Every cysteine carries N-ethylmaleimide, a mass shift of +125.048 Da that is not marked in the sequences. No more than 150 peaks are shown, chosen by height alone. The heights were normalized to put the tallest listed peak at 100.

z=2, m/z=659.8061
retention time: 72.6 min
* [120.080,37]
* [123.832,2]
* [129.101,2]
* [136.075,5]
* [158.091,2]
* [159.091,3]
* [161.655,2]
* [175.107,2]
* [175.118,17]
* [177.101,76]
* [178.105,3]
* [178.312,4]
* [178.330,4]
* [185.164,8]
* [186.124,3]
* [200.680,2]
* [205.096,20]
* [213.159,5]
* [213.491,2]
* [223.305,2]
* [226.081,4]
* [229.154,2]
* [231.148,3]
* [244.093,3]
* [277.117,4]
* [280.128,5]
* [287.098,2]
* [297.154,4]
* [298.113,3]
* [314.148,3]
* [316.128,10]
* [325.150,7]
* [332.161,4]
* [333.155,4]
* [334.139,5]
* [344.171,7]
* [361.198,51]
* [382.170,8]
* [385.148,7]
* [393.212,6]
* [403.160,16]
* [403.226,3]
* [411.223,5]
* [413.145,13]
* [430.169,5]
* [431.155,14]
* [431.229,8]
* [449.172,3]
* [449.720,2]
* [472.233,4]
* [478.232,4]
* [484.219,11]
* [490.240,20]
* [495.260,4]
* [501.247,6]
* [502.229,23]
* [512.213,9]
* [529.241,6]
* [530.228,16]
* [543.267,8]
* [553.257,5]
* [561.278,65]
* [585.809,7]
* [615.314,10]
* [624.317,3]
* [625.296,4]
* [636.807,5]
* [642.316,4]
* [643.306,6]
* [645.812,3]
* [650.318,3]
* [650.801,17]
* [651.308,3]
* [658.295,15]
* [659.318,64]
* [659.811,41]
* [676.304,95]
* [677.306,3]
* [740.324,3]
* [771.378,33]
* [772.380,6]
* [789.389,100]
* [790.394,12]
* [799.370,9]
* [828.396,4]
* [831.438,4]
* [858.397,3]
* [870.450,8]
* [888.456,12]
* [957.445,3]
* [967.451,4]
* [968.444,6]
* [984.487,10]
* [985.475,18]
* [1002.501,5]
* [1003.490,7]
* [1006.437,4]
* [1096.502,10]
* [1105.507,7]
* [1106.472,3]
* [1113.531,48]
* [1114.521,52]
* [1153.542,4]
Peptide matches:
1. GFEN[-17.0265]VLDAEWR [0.75]
What each peak is:
| m/z | ion |
|---|---|
| 175.118 | y_1 |
| 361.198 | y_2 |
| 490.240 | y_3 |
| 561.278 | y_4 |
| 676.304 | y_5 |
| 789.389 | y_6 |
| 888.456 | y_7 |
| 985.475 | y_8 |
| 1114.521 | y_9 |
| 205.096 | b_2 |
| 334.139 | b_3 |
| 431.155 | b_4 |
| 530.228 | b_5 |
| 643.306 | b_6 |
| 158.091 | y_1-17 |
| 344.171 | y_2-17 |
| 472.233 | y_3-18 |
| 543.267 | y_4-18 |
| 771.378 | y_6-18 |
| 870.450 | y_7-18 |
| 968.444 | y_8-17 |
| 1096.502 | y_9-18 |
| 316.128 | b_3-18 |
| 413.145 | b_4-18 |
| 512.213 | b_5-18 |
| 625.296 | b_6-18 |
| 740.324 | b_7-18 |
| 177.101 | a_2 |
| 403.160 | a_4 |
| 502.229 | a_5 |
| 615.314 | a_6 |
| 650.801 | precursor-18^2+ |
| 185.164 | internal VL-28 |
| 213.159 | internal VL |
| 277.117 | internal FE |
| 120.080 | imm(F) |
| 159.091 | imm(W) |
| 178.105 | a_2 13C |
| 651.308 | precursor-18^2+ 13C |
| 677.306 | y_5 13C |
| 772.380 | y_6-18 13C |
| 790.394 | y_6 13C |

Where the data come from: Organisms in this study: Yarrowia lipolytica and Rhodotorula toruloides. Sample details: strain: IFO0880; material: cells; method: label-free data-dependent acquisition, Orbitrap Fusion Lumos. The proteins underwent trypsin digestion. For these spectra the fragmentation method was HCD.